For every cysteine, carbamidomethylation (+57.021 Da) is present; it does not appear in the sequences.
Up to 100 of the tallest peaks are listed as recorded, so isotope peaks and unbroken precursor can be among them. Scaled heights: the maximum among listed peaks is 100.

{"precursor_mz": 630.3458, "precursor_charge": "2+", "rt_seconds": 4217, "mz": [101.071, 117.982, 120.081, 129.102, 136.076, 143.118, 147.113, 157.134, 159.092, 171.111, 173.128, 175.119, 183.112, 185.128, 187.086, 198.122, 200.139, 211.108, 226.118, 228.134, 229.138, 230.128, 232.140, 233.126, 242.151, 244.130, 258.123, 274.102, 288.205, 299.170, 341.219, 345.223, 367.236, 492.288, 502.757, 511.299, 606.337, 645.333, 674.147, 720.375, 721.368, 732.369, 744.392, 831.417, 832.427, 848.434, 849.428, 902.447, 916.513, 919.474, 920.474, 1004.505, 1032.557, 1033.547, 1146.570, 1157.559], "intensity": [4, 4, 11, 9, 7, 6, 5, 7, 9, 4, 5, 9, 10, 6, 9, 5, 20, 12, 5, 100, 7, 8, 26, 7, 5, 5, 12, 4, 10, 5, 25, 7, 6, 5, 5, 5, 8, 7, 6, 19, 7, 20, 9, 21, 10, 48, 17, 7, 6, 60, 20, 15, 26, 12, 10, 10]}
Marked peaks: 175.119 y1, 232.140 y2, 345.223 y3, 492.288 y4, 606.337 y5, 720.375 y6, 848.434 y7, 919.474 y8, 1032.557 y9, 228.134 b2, 341.219 b3, 831.417 y7-NH3, 902.447 y8-NH3, 211.108 b2-NH3, 200.139 a2, 143.118 internal LG-CO, 157.134 internal LA-CO, 171.111 internal LG, 185.128 internal LA, 299.170 internal NLA, 101.071 imm. Q, 120.081 imm. F, 229.138 b2 13C, 832.427 y7-NH3 13C, 920.474 y8 13C
Suggested sequence: INLAQNNFLGR
Confidence: 0.99
Other candidates: none close
Molecular formula: C55H90N18O16; Theoretical neutral mass: 1258.6782 Da; Bond coverage: 9 of 10; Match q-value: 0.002; Order taken from the database: I1-N2

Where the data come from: Species listed for the study: Physcomitrium patens and Arabidopsis thaliana. The digestion used trypsin. MS instrument: Q Exactive.